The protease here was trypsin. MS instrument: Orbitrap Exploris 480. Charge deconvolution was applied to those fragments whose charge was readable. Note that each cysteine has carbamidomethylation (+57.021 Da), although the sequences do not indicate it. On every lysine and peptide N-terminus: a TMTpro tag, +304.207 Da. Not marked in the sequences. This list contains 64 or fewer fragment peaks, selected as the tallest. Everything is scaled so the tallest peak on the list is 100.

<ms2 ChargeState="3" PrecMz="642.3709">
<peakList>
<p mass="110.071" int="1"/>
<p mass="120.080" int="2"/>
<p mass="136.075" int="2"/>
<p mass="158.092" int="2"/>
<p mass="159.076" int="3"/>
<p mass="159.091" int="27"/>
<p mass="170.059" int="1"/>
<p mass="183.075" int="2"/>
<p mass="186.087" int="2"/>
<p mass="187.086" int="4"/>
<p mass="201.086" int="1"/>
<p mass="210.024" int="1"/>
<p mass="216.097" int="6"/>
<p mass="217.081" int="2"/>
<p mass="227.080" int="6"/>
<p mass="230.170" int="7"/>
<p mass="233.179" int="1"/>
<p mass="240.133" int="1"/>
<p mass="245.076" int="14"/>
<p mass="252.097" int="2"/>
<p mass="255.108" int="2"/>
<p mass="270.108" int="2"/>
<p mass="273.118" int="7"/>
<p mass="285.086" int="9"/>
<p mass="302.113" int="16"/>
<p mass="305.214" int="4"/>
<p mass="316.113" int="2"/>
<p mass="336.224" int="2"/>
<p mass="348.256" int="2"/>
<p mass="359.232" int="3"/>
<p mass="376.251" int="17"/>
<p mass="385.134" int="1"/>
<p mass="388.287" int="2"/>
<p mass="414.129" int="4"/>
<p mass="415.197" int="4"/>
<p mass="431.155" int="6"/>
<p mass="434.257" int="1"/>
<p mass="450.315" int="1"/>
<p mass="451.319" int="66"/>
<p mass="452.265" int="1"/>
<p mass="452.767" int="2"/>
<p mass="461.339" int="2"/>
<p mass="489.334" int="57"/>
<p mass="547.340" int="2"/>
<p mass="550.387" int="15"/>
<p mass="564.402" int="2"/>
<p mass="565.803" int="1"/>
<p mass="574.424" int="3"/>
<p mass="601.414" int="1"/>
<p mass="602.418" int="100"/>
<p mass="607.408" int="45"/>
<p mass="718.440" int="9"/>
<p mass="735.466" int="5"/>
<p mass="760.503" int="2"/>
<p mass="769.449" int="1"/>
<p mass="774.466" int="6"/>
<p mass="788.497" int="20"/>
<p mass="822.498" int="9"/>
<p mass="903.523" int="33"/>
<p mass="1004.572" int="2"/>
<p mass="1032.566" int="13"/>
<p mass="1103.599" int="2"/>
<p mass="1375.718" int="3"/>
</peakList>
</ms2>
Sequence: AIIWDEASQGVK 0.99
Modifications: only the fixed ones; Precursor mass error: -0.3 ppm; Explained intensity: 87%; Neutral mass: 1924.091 Da; Residues whose order the peaks leave open: none
Peak labels: 158.092 int. QG-CO, 159.076 int. AS, 159.091 imm W, 183.075 int. EA-H2O, 186.087 int. QG, 201.086 int. EA, 216.097 int. SQ, 217.081 int. DE-CO, 245.076 int. DE, 255.108 int. SQG-H2O, 273.118 int. SQG, 302.113 int. WD, 305.214 tag ion, 316.113 int. DEA, 348.256 a1, 376.251 b1, 415.197 int. IWD, 431.155 int. WDE, 451.319 y1, 461.339 a2, 489.334 b2, 550.387 y2, 574.424 a3, 602.418 b3, 607.408 y3, 718.440 y4-NH3, 735.466 y4, 760.503 a4, 788.497 b4, 822.498 y5, 903.523 b5, 1004.572 y7-H2O, 1032.566 b6, 1103.599 b7, 1375.718 b10